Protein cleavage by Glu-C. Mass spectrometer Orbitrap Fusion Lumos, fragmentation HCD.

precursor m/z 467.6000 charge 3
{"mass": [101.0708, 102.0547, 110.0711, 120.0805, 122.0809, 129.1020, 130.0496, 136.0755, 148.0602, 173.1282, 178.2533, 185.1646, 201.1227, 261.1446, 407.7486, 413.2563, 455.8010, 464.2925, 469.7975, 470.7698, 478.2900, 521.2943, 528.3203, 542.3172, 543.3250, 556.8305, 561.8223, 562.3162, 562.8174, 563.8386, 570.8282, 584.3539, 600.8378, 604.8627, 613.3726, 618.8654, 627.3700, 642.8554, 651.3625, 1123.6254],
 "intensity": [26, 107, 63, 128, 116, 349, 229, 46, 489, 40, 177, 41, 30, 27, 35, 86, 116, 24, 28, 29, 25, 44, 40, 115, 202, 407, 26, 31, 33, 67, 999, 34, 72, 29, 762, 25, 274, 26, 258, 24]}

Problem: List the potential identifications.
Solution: VTDLRRTLQGLE
Estimated confidence: 99%
Also possible: none in contention

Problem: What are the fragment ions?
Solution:
570.8282 → b10²⁺
148.0602 → y1
627.3700 → b11²⁺
651.3625 → y11²⁺
130.0496 → y1-H2O
543.3250 → y9²⁺
542.3172 → b9²⁺
102.0547 → E immonium
600.8378 → y10²⁺
173.1282 → a2
562.8174 → b10-NH3²⁺+i
562.3162 → b10-NH3²⁺
201.1227 → b2
261.1446 → y2
561.8223 → b10-H2O²⁺
642.8554 → y11-NH3²⁺
101.0708 → Q immonium
478.2900 → b8²⁺
1123.6254 → b10-NH3

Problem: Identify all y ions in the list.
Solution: y1, y2, y9, y10 and y11.